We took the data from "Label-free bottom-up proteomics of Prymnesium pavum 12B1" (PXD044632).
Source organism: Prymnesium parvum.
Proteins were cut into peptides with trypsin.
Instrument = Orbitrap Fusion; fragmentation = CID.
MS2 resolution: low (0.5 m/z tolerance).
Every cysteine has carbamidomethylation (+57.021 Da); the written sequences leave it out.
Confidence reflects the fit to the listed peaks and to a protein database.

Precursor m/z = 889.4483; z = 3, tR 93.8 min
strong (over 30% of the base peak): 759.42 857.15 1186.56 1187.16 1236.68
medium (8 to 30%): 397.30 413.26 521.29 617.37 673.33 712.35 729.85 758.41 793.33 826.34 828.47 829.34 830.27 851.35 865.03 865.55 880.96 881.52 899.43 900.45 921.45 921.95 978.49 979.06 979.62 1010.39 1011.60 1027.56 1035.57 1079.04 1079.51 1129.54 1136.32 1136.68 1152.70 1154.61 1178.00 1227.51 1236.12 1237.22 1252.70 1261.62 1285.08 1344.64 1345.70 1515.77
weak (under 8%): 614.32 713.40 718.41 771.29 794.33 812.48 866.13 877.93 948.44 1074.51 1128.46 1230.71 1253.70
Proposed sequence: VPVTDSLNLAAAGIDTTQAGHICVDK, near certain, 99%
Modified residues: only the fixed ones
Monoisotopic mass: 2665.3381 Da
Precursor error: -5.6 ppm
Explained intensity: 25%
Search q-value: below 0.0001
Observed mass: 2665.323 Da
Order not fixed by the main ion series: V1-V3, D5-L7, L9-A10, D15-T16, H21-I22, C23-K26
Ions assigned:
1186.56,y23++
829.34,y16++
828.47,y7
521.29,y4
1152.70,b12
899.43,y8
729.85,y13++
826.34,b8
617.37,y5-NH3
1344.64,y12
397.30,b4
881.52,y8-H2O
1027.56,y9
921.45,y18++ or b9-H2O
793.33,y15++
712.35,b7
948.44,b20++
771.29,y6
1128.46,y10
614.32,y18+++